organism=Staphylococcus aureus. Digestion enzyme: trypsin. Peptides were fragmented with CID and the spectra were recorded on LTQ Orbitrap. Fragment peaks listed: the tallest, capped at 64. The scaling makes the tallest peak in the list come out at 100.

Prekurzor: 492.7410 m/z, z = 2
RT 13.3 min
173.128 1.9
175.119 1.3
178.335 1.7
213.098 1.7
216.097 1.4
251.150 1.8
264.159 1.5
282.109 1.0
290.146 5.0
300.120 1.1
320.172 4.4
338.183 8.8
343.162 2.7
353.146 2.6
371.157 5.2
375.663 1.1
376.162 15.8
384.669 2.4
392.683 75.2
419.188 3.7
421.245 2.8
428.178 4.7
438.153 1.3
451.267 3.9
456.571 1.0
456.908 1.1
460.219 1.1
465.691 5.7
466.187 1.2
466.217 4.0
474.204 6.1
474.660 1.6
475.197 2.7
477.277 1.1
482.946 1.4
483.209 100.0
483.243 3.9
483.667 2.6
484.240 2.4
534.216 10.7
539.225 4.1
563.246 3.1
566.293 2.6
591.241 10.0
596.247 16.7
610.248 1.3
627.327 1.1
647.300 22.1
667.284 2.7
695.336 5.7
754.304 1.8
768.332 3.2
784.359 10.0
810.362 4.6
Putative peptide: SIHLDEDR 99%
PTMs: none
Chemical formula: C40H65N13O16
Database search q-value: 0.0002
Protein match: Ribose-phosphate pyrophosphokinase (prs, P65236)
Species: Staphylococcus aureus
Observed mass: 983.467 Da
Specificity: one end was not made by the enzyme
Residues whose order the peaks leave open: S1-I2
Peaks accounted for:
173.128 1.9 "a2"
175.119 1.3 "y1"
178.335 1.7 "none"
213.098 1.7 "none"
216.097 1.4 "none"
251.150 1.8 "internal-IH"
264.159 1.5 "none"
282.109 1.0 "none"
290.146 5.0 "y2"
300.120 1.1 "none"
320.172 4.4 "b3-H2O"
338.183 8.8 "b3"
343.162 2.7 "none"
353.146 2.6 "none"
371.157 5.2 "none"
375.663 1.1 "none"
376.162 15.8 "none"
384.669 2.4 "none"
392.683 75.2 "y6²⁺"
419.188 3.7 "y3"
421.245 2.8 "none"
428.178 4.7 "none"
438.153 1.3 "none"
451.267 3.9 "b4"
456.571 1.0 "none"
456.908 1.1 "none"
460.219 1.1 "none"
465.691 5.7 "none"
466.187 1.2 "none"
466.217 4.0 "none"
474.204 6.1 "none"
474.660 1.6 "none"
475.197 2.7 "none"
477.277 1.1 "none"
482.946 1.4 "none"
483.209 100.0 "none"
483.243 3.9 "none"
483.667 2.6 "none"
484.240 2.4 "none"
534.216 10.7 "y4"
539.225 4.1 "none"
563.246 3.1 "none"
566.293 2.6 "b5"
591.241 10.0 "none"
596.247 16.7 "none"
610.248 1.3 "none"
627.327 1.1 "none"
647.300 22.1 "y5"
667.284 2.7 "none"
695.336 5.7 "b6"
754.304 1.8 "none"
768.332 3.2 "none"
784.359 10.0 "y6"
810.362 4.6 "b7"